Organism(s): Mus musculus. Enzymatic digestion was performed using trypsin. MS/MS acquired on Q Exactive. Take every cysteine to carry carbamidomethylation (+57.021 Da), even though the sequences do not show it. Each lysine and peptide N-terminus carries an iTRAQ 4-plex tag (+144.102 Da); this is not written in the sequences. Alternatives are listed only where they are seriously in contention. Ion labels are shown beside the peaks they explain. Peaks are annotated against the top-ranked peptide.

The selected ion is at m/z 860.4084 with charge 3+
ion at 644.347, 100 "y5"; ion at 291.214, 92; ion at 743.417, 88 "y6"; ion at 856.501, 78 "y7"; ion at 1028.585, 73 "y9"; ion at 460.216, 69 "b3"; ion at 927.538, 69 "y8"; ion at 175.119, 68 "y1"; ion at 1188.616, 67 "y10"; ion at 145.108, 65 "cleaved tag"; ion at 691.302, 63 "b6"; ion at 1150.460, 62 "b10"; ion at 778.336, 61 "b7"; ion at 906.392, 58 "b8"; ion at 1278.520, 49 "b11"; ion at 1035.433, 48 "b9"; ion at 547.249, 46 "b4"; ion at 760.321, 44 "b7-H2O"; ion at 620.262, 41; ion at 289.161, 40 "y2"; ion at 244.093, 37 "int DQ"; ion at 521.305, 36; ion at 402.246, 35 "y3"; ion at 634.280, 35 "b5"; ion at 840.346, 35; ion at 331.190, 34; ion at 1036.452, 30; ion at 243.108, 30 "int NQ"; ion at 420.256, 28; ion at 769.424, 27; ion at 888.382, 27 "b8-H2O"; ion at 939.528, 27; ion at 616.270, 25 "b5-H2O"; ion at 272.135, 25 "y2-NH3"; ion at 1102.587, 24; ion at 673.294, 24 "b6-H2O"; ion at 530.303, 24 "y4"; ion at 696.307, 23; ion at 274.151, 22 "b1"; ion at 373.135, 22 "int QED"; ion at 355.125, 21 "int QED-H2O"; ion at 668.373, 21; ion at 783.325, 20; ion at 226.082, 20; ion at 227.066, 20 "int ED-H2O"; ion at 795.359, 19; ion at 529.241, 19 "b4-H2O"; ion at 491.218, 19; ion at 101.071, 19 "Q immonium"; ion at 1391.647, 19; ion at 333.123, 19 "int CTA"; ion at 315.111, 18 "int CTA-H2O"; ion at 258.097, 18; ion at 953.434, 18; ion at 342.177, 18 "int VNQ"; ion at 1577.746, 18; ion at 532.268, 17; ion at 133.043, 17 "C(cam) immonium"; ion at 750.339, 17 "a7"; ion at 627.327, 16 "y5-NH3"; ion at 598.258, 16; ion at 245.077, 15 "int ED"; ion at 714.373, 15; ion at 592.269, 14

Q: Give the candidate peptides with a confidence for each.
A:
1) EGESSGSQEDQLCTALVNQLNR (99%)